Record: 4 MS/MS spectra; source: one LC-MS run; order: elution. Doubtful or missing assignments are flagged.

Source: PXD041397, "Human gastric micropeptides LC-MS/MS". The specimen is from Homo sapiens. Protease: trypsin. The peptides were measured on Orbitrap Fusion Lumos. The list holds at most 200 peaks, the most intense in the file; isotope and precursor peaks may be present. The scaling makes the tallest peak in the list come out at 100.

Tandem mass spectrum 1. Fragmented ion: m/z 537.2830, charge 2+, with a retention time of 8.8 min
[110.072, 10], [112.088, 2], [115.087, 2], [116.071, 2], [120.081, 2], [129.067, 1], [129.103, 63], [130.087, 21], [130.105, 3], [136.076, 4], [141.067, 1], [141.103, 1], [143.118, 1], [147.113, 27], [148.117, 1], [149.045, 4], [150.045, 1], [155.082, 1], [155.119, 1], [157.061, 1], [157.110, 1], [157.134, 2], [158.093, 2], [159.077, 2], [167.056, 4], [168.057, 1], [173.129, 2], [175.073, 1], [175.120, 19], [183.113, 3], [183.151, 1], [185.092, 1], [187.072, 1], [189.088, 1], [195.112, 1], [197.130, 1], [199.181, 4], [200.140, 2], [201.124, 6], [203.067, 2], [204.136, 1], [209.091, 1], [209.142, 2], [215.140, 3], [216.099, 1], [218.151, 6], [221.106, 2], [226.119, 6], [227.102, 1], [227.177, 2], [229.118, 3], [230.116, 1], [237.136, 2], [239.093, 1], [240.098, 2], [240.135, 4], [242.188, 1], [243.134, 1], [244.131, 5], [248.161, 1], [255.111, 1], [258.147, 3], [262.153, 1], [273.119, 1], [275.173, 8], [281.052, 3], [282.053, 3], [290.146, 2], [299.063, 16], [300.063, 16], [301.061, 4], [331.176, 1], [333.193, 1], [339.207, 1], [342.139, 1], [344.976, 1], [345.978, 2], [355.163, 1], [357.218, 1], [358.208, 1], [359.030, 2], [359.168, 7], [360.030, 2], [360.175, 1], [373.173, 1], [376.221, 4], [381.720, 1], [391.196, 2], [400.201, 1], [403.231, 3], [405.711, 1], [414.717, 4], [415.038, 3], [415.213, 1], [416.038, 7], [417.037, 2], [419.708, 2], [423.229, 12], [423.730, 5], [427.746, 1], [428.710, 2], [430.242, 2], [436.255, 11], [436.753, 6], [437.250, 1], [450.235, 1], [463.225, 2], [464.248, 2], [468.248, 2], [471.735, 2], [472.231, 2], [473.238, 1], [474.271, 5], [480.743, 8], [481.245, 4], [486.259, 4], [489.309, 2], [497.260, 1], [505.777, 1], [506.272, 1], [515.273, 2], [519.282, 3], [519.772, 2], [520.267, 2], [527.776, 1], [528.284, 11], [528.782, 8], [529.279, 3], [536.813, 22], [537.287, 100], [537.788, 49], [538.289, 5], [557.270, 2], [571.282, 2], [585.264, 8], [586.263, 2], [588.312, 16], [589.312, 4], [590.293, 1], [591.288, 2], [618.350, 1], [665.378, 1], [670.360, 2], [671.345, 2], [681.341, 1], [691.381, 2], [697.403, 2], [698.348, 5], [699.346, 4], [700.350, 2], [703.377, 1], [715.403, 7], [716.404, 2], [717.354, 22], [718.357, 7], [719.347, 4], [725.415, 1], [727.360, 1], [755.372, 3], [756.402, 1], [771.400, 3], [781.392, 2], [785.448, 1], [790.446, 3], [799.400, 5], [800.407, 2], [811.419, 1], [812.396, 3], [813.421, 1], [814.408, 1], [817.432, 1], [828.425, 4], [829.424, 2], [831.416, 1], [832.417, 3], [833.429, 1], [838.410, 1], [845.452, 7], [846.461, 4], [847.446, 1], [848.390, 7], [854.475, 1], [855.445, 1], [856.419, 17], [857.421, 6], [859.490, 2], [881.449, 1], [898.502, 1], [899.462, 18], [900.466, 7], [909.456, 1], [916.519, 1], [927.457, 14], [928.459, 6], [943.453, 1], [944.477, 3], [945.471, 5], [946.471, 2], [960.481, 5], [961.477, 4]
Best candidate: SDRPELTGAK - very likely, 90%
Protein: Electron transfer flavoprotein subunit alpha, mitochondrial (ETFA, P13804)
Peaks accounted for: precursor²⁺ (537.287); y1-H2O (129.103); precursor²⁺ 13C (537.788); y1 (147.113); y1-NH3 (130.087); a9 (899.462); b8 (856.419); b9 (927.457); y8²⁺ (436.255); precursor-H2O²⁺ (528.284); precursor-H2O²⁺ 13C (528.782); b5 (585.264); y3 (275.173); y7 (715.403); a9 13C (900.466); b3 (359.168); b9 13C (928.459); b8 13C (857.421); y2 (218.151); y8²⁺ 13C (436.753); y2-NH3 (201.124); precursor²⁺ 13C2 (538.289); b6 (698.348); b7 (799.400); b6 13C (699.346); y4 (376.221); a8 (828.425); precursor-H2O²⁺ 13C2 (529.279); y1-H2O 13C (130.105); a7 (771.400); y3-NH3 (258.147); y5 (489.309); y7 13C (716.404); y2-H2O (200.140); b7-H2O²⁺ (391.196); b8²⁺ (428.710); b5 13C (586.263); R-NH3 immonium (112.088); b2 (203.067); b6 13C2 (700.350); b7-H2O (781.392); b7 13C (800.407); a8 13C (829.424); a5 (557.270); b8-H2O²⁺ (419.708); a2 (175.073); y8-NH3²⁺ (427.746); y8²⁺ 13C2 (437.250); y8-NH3 (854.475); y7²⁺ (358.208); y1 13C (148.117); b8-H2O (838.410); y6 (618.350); b7²⁺ (400.201); b3-NH3 (342.139); b9-H2O (909.456); int. TGA (230.116); a3 (331.176)

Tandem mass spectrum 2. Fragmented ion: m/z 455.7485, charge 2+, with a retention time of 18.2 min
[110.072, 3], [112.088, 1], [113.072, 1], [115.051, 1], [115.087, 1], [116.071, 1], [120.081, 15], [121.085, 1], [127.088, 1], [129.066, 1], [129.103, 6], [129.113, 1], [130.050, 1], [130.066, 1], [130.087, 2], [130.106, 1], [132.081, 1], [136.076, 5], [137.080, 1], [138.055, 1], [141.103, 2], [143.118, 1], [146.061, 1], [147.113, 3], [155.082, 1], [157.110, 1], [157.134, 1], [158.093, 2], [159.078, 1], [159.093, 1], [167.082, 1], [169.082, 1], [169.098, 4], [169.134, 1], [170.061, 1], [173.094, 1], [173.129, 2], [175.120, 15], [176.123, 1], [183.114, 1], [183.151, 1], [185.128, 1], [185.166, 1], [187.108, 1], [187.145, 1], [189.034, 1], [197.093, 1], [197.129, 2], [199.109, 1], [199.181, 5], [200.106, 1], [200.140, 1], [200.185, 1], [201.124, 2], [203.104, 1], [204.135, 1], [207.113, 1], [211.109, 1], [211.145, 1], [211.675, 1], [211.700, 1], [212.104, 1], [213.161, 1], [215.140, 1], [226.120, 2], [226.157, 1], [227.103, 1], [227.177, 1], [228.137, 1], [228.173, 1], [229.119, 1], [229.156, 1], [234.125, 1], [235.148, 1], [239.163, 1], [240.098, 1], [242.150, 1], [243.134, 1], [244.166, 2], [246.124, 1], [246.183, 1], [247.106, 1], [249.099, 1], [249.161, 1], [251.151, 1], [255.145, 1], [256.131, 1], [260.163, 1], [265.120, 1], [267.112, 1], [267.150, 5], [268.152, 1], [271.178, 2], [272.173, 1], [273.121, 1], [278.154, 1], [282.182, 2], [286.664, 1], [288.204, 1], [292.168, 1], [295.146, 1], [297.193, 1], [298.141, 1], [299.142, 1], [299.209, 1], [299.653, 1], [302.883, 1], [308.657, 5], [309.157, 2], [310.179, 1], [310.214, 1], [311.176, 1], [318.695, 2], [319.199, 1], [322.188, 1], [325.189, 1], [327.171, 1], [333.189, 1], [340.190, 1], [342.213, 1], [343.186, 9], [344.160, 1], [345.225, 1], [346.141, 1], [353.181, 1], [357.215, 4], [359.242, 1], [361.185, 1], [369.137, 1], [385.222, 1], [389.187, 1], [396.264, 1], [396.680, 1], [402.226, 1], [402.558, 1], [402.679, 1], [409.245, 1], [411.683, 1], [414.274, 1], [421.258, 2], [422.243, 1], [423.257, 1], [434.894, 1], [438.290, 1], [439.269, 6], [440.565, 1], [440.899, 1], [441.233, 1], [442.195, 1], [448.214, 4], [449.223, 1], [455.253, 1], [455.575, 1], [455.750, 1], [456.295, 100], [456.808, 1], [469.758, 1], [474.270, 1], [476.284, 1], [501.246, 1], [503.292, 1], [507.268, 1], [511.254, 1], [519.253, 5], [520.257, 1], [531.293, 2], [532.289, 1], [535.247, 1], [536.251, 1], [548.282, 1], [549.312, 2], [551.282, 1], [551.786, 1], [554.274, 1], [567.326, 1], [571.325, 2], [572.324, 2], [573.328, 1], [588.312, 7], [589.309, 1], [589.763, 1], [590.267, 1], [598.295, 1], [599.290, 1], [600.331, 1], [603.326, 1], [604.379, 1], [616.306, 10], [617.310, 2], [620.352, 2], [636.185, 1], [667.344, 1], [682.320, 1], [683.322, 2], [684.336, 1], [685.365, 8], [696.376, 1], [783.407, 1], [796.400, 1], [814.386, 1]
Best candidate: KVEHNQR - likely, 70%
Peaks accounted for: y1 (175.120); b3 (357.215); H immonium (110.072); y5 (683.322); y1-NH3 (158.093); R-NH3 immonium (112.088); b2-NH3 (211.145); R immonium (129.113); b3-NH3 (340.190); y1 13C (176.123); b2 (228.173); y4 (554.274); y1-H2O (157.110)

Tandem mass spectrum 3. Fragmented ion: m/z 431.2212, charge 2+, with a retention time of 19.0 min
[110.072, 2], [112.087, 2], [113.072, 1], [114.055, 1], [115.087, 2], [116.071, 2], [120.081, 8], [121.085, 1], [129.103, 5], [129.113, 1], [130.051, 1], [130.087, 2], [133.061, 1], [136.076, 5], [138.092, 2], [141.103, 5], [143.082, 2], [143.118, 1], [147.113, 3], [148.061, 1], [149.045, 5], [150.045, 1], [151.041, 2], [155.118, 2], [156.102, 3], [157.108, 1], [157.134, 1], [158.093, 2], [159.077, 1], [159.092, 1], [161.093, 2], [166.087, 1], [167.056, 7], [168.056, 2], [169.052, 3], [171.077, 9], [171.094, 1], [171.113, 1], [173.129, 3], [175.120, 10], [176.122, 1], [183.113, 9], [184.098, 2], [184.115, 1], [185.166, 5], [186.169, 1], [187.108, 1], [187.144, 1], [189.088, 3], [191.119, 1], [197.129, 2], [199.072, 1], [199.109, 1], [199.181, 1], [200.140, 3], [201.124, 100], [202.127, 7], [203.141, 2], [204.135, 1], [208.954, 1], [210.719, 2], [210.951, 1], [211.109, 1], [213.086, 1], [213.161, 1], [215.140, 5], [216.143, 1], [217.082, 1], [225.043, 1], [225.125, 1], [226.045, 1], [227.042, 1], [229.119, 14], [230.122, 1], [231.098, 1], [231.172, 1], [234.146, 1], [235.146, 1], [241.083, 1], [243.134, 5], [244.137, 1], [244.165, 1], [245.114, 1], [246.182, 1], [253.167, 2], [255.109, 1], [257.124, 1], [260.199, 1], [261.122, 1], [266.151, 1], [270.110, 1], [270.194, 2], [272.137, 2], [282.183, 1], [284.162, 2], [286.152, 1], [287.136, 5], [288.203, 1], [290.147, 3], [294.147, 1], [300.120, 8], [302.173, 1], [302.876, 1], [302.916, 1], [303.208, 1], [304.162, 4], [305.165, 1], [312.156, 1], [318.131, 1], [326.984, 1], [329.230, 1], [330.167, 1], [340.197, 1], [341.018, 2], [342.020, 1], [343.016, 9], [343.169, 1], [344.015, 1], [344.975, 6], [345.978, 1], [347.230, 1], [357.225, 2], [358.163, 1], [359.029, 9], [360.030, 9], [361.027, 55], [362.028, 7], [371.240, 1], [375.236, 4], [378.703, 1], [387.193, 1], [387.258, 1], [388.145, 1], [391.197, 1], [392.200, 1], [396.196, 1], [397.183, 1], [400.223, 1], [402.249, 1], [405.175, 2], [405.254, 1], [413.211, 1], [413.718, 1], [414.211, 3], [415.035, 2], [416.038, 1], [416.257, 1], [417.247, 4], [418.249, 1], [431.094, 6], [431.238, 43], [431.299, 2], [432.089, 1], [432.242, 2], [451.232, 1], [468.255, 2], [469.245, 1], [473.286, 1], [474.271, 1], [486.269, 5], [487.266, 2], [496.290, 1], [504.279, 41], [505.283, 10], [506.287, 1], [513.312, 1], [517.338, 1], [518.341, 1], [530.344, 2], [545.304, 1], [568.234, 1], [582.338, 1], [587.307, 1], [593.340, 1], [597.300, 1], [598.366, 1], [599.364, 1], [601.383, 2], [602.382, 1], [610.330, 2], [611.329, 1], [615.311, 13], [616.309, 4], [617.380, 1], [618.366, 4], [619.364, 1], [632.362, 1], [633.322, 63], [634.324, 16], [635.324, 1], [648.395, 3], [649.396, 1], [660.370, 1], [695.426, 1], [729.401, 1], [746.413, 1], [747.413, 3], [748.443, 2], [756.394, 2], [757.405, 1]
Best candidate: DLEESIR - toss-up, 50%; alternatively DLEESLR - toss-up, 50%
Leucine and isoleucine cannot be told apart here.
Peaks accounted for (best match): a2 (201.124); y5 (633.322); y4 (504.279); y5 13C (634.324); b2 (229.119); y5-H2O (615.311); y4 13C (505.283); y1 (175.120); a2 13C (202.127); int. LE (243.134); int. LE-CO (215.140); y4-H2O (486.269); y5-H2O 13C (616.309); y3 (375.236); int. ES-CO (189.088); y1-NH3 (158.093); y3-H2O (357.225); y2-H2O (270.194); R-NH3 immonium (112.087); y6 (746.413); b2-H2O (211.109); y2 (288.203); b3 (358.163); int. ES (217.082); y1-H2O (157.108); int. LE-CO 13C (216.143); int. ES-H2O (199.072); b2 13C (230.122); int. LE 13C (244.137); y5 13C2 (635.324); y4 13C2 (506.287); a3 (330.167); R immonium (129.113); int. LE-H2O (225.125); y1 13C (176.122)

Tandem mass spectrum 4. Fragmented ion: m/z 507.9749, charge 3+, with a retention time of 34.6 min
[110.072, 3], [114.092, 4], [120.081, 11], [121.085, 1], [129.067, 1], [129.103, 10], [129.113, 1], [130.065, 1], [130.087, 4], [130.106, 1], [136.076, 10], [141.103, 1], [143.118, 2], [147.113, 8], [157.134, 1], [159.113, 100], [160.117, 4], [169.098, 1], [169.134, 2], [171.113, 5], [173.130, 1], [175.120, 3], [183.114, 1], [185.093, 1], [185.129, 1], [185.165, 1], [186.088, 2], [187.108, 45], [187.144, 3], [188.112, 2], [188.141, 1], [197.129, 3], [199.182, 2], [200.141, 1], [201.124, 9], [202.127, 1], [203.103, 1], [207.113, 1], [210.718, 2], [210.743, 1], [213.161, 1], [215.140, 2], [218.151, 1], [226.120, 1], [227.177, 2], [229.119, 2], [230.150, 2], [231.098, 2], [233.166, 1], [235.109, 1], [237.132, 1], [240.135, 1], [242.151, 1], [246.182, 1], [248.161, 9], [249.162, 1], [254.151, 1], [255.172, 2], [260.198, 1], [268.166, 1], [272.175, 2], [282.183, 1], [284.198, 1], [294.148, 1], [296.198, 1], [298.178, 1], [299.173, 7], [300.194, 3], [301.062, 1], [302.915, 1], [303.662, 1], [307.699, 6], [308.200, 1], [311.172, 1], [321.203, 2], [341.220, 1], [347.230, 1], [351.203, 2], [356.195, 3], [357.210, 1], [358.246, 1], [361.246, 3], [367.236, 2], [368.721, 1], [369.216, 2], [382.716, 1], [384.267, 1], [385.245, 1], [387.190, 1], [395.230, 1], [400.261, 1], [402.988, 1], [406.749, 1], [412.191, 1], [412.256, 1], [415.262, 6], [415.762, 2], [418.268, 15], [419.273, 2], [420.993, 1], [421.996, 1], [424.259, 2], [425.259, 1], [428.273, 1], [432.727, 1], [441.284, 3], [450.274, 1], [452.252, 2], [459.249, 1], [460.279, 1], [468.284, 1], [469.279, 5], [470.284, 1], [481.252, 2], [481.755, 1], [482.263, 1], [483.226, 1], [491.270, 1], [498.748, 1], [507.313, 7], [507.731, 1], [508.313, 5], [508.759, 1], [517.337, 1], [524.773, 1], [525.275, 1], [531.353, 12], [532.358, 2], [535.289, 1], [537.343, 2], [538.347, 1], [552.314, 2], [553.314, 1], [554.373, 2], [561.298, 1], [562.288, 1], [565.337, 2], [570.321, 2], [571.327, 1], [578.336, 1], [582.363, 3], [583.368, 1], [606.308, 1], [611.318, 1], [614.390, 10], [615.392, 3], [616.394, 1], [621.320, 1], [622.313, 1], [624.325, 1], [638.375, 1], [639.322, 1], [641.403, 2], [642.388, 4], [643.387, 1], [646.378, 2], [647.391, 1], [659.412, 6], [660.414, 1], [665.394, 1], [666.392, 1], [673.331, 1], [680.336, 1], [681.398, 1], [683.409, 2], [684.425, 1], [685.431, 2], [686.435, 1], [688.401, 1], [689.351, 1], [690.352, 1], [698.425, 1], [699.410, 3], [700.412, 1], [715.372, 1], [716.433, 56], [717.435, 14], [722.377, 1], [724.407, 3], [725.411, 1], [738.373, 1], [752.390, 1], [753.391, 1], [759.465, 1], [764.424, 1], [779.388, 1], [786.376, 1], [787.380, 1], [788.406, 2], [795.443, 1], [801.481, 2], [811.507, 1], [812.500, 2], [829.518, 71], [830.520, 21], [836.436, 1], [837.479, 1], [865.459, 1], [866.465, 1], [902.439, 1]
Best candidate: IKTFYALAPVATVK - very likely, 95%
Protein: Gastric triacylglycerol lipase (LIPF, P07098)
Peaks accounted for: y4 (418.268); F immonium (120.081); y1-H2O (129.103); y6 (614.390); Y immonium (136.076); y4-NH3²⁺ (201.124); y1 (147.113); y6²⁺ (307.699); y1-NH3 (130.087); y6 13C (615.392); b6 (724.407); y7 (685.431); y4 13C (419.273); y3 (347.230); b6 13C (725.411); y6²⁺ 13C (308.200); y5 (517.337); F immonium 13C (121.085); y2 (246.182); b13²⁺ (688.401); y4-H2O (400.261); y7 13C (686.435); y6 13C2 (616.394)